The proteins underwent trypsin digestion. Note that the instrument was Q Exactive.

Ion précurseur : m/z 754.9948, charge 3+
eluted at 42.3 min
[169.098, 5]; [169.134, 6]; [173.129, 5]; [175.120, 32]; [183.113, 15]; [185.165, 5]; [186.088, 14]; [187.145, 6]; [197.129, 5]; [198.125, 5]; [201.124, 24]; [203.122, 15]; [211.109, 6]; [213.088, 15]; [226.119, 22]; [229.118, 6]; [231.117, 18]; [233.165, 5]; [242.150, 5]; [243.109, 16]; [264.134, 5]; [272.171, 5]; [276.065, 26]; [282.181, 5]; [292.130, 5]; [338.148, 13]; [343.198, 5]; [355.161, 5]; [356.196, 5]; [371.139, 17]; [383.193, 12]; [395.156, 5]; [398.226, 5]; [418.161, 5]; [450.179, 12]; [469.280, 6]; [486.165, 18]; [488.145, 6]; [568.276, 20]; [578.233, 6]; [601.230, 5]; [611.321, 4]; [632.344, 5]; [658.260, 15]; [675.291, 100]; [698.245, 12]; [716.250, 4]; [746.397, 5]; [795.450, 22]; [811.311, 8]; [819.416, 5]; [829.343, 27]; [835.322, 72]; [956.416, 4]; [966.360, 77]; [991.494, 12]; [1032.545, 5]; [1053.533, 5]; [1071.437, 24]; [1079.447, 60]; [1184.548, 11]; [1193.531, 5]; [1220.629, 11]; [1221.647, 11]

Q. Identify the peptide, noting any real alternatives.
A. EVC[+57.0215]DPDIGGQILMC[+57.0215]PQC[+57.0215]DR (near certain)

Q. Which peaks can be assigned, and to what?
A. 175.120 [y1+]; 186.088 [int GQ]; 198.125 [int PQ-CO]; 201.124 [a2+]; 211.109 [b2-H2O+]; 213.088 [int DP]; 226.119 [int PQ]; 229.118 [b2+]; 242.150 [int QI]; 243.109 [int GGQ]; 276.065 [int C[+57.0215]D]; 338.148 [y5++]; 356.196 [int IGGQ]; 371.139 [b3-H2O+]; 383.193 [int PDIG]; 418.161 [y6++]; 450.179 [y3+]; 486.165 [b4-H2O+]; 488.145 [int C[+57.0215]DPD]; 568.276 [int PDIGGQ]; 578.233 [y4+]; 601.230 [b5+]; 658.260 [y5-NH3+]; 675.291 [y5+]; 698.245 [b6-H2O+]; 716.250 [b6+]; 829.343 [b7+]; 835.322 [y6+]; 966.360 [y7+]; 1071.437 [b10+]; 1079.447 [y8+]; 1184.548 [b11+]

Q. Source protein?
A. Anoctamin-6 (Ano6, Q6P9J9), residues 336 to 354.

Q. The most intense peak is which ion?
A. At m/z 675.291: y5+, corresponding to the last 5 residues (PQCDR), charge 1+.

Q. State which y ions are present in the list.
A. y1, y3, y4, y5, y6, y7 and y8.

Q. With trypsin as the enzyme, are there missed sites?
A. Count: 0.